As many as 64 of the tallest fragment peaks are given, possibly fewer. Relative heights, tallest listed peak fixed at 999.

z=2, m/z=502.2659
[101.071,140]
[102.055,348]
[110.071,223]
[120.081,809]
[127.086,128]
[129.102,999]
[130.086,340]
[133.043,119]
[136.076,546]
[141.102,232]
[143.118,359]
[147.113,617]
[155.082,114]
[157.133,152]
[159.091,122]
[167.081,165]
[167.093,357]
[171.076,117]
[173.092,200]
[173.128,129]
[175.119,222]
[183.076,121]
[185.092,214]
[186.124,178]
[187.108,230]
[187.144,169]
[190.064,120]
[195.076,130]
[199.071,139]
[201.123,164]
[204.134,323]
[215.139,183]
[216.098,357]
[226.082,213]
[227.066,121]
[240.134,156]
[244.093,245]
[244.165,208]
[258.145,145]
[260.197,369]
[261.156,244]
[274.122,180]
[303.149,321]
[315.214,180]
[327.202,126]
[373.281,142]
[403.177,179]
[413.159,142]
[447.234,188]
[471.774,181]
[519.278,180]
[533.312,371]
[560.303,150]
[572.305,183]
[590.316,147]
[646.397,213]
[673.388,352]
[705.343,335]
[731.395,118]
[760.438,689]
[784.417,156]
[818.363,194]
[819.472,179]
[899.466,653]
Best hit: NENIC[Carbamidomethyl]ILK, 0.99
Modified residues: carbamidomethylation on C5; Formula: C42H74N12O14S; Theoretical neutral mass: 1002.5168 Da; Precursor error: +0.4 ppm; Explained intensity: 32%; Neutral mass: 1002.517 Da
Explained peaks: 147.113 is y(1), 260.197 is y(2), 373.281 is y(3), 533.312 is y(4), 646.397 is y(5), 760.438 is y(6), 244.093 is b(2), 129.102 is y(1)-H2O, 130.086 is y(1)-NH3, 226.082 is b(2)-H2O, 227.066 is b(2)-NH3, 216.098 is a(2), 102.055 is imm. E, 133.043 is imm. C(cam)

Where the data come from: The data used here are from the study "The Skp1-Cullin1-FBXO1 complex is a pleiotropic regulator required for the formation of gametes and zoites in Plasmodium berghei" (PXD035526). The analysed material came from Plasmodium berghei anka.